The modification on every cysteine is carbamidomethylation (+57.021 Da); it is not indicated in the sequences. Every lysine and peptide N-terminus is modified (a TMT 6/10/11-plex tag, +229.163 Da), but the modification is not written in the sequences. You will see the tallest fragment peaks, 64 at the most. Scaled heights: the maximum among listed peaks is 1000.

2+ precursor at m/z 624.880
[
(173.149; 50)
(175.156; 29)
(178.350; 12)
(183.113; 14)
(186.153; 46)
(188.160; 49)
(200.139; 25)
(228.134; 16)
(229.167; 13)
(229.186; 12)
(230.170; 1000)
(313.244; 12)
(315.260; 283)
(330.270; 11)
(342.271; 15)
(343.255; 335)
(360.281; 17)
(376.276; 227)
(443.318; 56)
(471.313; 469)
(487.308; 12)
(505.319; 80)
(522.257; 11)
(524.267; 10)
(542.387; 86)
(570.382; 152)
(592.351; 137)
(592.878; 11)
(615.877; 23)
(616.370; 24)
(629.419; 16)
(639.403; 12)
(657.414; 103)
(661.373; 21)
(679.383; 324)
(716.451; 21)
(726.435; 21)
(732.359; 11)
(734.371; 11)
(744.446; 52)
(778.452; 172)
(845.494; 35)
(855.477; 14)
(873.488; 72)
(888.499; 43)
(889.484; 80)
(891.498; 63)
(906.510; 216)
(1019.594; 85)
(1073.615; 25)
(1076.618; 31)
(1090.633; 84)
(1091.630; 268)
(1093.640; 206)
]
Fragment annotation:
- y1, 376.28
- y2, 505.32
- y3, 592.35
- y4, 679.38
- y5, 778.45
- y6, 906.51
- b1, 343.26
- b2, 471.31
- b3, 570.38
- b4, 657.41
- b5, 744.45
- b6, 873.49
- y2-H2O, 487.31
- y4-H2O, 661.37
- y6-H2O, 888.50
- y6-NH3, 889.48
- b4-H2O, 639.40
- b5-H2O, 726.44
- b6-H2O, 855.48
- a1, 315.26
- a2, 443.32
- a3, 542.39
- a4, 629.42
- a5, 716.45
- a6, 845.49
- precursor-H2O^2+, 615.88
- precursor-NH3^2+, 616.37
- int. QV-CO, 200.14
- int. QV, 228.13
- tag ion, 230.17
Likeliest peptide: IQVSSEK
Confidence: confident, 99%
Not ruled out: n/a
Modifications: only the fixed ones
Chemical formula: C49[13C]8H99N11[15N]2O17
Calculated monoisotopic mass: 1247.7491 Da
Explained intensity: 79%
Bond coverage: 6 of 6
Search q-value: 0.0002
Stretches of unproven order: none

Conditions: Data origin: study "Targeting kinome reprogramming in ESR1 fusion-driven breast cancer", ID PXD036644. The study's record names Homo sapiens and Mus musculus. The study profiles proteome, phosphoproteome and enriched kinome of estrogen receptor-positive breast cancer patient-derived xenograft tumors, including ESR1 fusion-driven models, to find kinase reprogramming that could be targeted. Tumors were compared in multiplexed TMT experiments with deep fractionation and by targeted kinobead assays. Conditions of this sample: material: patient-derived xenograft tumor; clinical group: ER-positive breast cancer; fraction: 04. Digestion of the proteins employed trypsin. The instrument was LTQ Orbitrap, and the fragmentation method was HCD.